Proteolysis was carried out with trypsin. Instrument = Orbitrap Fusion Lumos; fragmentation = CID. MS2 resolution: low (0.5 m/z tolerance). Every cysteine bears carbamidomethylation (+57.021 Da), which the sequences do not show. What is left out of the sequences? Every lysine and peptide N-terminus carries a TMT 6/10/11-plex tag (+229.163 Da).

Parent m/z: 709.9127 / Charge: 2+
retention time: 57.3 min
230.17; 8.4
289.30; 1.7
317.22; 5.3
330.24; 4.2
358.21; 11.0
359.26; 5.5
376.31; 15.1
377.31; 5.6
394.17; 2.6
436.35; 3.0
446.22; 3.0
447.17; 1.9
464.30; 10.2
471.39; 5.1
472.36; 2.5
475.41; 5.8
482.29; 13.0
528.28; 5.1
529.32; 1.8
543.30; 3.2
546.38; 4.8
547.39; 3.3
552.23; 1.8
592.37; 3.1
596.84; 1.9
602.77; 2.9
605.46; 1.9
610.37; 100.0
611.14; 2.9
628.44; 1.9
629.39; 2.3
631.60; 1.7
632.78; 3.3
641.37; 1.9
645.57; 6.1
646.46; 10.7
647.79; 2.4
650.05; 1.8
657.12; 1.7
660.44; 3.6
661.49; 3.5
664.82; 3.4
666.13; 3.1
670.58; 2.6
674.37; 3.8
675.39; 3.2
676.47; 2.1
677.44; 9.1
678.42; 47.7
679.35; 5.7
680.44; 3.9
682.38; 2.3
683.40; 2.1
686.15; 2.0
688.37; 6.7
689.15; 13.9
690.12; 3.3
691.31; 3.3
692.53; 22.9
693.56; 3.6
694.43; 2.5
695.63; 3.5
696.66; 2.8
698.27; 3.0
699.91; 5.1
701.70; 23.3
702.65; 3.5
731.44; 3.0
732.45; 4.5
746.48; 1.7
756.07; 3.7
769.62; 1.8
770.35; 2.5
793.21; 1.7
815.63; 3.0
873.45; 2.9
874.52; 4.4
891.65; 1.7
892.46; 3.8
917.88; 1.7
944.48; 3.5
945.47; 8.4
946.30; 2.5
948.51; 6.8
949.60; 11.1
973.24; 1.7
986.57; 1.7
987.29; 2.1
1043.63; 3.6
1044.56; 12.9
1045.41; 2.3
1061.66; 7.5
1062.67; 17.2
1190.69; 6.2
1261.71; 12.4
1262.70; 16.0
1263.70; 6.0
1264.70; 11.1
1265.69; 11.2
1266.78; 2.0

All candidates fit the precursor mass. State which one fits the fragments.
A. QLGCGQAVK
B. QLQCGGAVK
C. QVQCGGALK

Answer: A, QLGCGQAVK. Ion matches (b and y): 16 for A, 12 for B and 5 for C.

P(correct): 99%
Explained peaks: 376.31 = y1, 475.41 = y2, 546.38 = y3, 674.37 = y4, 731.44 = y5, 446.22 = y6(2+), 948.51 = y7, 1061.66 = y8, 358.21 = b1, 471.39 = b2, 688.37 = b4, 873.45 = b6, 944.48 = b7, 874.52 = y6-NH3, 1044.56 = y8-NH3, 330.24 = a1, 701.70 = p-NH3(2+), 1045.41 = y8-NH3 iso1